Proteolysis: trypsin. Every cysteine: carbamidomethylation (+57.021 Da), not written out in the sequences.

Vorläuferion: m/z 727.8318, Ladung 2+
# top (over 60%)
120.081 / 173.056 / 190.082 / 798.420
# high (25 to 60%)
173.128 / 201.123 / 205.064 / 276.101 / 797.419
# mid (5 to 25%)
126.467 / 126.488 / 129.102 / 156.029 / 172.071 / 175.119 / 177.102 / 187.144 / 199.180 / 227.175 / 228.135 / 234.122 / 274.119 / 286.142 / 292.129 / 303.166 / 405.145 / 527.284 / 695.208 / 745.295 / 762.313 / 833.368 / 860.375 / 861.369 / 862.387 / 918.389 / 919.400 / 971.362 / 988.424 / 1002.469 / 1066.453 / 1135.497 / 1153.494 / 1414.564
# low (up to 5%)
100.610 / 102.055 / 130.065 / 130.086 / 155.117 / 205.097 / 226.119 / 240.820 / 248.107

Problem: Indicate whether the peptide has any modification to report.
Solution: Yes, it bears oxidation on M1.

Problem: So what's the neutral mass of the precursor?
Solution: The expression (m/z − 1.00728) × 2 evaluates to 1453.649 Da.

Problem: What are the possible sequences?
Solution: M(+15.99)GAENKDVGFSLNG (confidence 0.99)

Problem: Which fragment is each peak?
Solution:
E immonium 102.055
F immonium 120.081
y2-H2O 172.071
y2-NH3 173.056
internal SL-CO 173.128
internal GF-CO 177.102
y2 190.082
internal SL 201.123
b2 205.064
internal GF 205.097
internal LN 228.135
a3 248.107
internal GFS-H2O 274.119
b3 276.101
y3-NH3 286.142
internal GFS 292.129
y3 303.166
b4 405.145
b7-NH3 745.295
b7 762.313
b8 861.369
b9 918.389